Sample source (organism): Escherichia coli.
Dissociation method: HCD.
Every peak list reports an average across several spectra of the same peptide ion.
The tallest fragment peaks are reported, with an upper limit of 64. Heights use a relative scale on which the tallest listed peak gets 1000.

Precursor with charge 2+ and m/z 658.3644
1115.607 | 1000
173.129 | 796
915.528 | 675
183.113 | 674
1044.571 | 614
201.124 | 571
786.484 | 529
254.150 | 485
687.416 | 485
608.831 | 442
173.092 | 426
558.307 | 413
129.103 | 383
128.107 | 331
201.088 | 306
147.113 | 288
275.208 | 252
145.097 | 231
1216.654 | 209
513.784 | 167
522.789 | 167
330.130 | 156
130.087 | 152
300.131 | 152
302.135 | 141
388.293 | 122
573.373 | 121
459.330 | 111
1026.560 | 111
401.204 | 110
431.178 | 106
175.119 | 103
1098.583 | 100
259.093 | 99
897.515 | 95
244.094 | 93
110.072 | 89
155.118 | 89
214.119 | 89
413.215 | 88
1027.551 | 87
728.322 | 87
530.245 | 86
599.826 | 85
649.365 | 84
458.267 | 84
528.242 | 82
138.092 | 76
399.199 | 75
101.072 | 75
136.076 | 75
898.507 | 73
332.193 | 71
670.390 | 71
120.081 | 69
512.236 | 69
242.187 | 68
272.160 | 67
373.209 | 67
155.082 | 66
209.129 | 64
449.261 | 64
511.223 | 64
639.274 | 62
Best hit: VTAEEVNNALKK
Conf.: very strong, 99%
Modifications: none
Backbone bonds with an ion: 11 of 11
Order not fixed by the main ion series: none
Assignments: 1115.61 y(10); 173.13 a(2); 915.53 y(8); 183.11 b(2)-H2O; 1044.57 y(9); 201.12 b(2); 786.48 y(7); 254.15 b(3)-H2O; 687.42 y(6); 608.83 y(11)++; 173.09 int TA; 558.31 y(10)++; 129.10 y(1)-H2O; 201.09 int AE; 147.11 y(1); 275.21 y(2); 145.10 int TA-CO; 1216.65 y(11); 513.78 y(9)-H2O++; 522.79 y(9)++; 330.13 int AEE; 130.09 y(1)-NH3; 300.13 int NNA; 302.14 int TAE; 388.29 y(3); 573.37 y(5); 459.33 y(4); 1026.56 y(9)-H2O; 401.20 b(4); 431.18 int TAEE; 1098.58 y(10)-NH3; 259.09 int EE; 897.52 y(8)-H2O; 214.12 int VN; 413.22 int NNAL; 1027.55 y(9)-NH3; 530.25 b(5); 599.83 y(11)-H2O++; 649.37 precursor-H2O++; 458.27 y(8)++; 399.20 int VNNA; 898.51 y(8)-NH3; 670.39 y(6)-NH3; 512.24 b(5)-H2O; 242.19 int LK; 272.16 b(3); 373.21 a(4); 155.08 int TA-H2O; 449.26 y(8)-H2O++